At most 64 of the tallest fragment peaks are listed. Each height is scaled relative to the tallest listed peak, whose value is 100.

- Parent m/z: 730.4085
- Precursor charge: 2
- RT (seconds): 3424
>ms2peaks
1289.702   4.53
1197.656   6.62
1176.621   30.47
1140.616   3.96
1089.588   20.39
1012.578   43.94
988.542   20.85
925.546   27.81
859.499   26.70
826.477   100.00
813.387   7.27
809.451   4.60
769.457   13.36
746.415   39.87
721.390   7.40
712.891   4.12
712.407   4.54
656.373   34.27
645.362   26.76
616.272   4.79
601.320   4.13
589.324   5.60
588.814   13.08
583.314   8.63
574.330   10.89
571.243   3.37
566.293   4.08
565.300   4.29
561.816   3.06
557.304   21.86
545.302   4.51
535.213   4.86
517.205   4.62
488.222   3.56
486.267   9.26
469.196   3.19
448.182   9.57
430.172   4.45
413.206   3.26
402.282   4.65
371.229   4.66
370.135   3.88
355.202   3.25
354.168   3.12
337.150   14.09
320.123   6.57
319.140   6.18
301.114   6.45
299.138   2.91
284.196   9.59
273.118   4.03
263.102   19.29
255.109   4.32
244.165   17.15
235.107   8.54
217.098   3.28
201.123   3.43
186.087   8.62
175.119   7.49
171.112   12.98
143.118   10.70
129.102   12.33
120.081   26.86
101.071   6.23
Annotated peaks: 175.119 is y1 +R; 402.282 is y3 +VK; 574.330 is y5 +GD; 645.362 is y6 +A; 746.415 is y7 +T; 859.499 is y8 +I; 988.542 is y9 +E; 1089.588 is y10 +T; 545.302 is y10++; 1176.621 is y11 +S; 588.814 is y11++; 1289.702 is y12 +L; 171.112 is b2 +GL; 284.196 is b3 +L; 371.229 is b4 +S; 601.320 is b6 +TE; 557.304 is y5-NH3; 143.118 is a2
Proposed peptide: GLLSTEITAGDVKR
Est. probability: 99%
Modifications: none | Formula: C62H110N18O22 | Monoisotopic mass: 1458.8042 Da | Matched intensity: 36% | Backbone bonds with an ion: 10 of 13
Likely co-fragmented peptide: FNGQSVGIVANQPK/2 at m/z 729.88, with 244.165 is y2; 319.140 is b3; 486.267 is y4; 656.373 is y6; 769.457 is y7; 826.477 is y8; 925.546 is y9; 1012.578 is y10; 1197.656 is y12

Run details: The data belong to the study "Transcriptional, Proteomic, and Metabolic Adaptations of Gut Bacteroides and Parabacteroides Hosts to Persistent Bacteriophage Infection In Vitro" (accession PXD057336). The protease used was trypsin. Data were collected with HCD fragmentation on Orbitrap Exploris 480.